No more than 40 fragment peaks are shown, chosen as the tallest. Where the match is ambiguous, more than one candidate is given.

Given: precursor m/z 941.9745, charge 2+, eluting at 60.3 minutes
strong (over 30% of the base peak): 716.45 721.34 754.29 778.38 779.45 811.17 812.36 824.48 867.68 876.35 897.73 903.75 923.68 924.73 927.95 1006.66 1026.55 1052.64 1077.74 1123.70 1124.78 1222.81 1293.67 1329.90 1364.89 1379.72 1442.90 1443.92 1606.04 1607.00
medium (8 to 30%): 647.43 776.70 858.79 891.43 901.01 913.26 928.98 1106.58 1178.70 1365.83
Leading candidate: LIDGDFVAEVNRLYQM (near certain)
Matched intensity: 48%; Observed mass: 1881.934 Da; Specificity: one end was not made by the enzyme
Peak assignments: 824.48 -> y6; 923.68 -> y7; 1052.64 -> y8; 1123.70 -> y9; 1222.81 -> y10; 1329.90 -> b12; 1442.90 -> b13; 1606.04 -> b14; 867.68 -> b15(2+); 1106.58 -> y9-NH3; 858.79 -> b15-H2O(2+); 1124.78 -> y9 13C; 1443.92 -> b13 13C; 1607.00 -> b14 13C

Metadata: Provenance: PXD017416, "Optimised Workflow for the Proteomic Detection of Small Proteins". Derived from Bacillus subtilis subsp. subtilis str. 168. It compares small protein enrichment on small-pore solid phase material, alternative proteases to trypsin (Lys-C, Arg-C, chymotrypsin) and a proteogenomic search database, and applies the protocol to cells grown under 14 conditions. Sample conditions: strain: 168 trp+; material: cells (intracellular proteins); extract: Lys-C digest; method: LTQ Orbitrap Elite, CID. Proteolytic enzyme: trypsin. MS/MS fragmentation: CID. Low-resolution MS/MS; allow 0.5 m/z on fragment masses.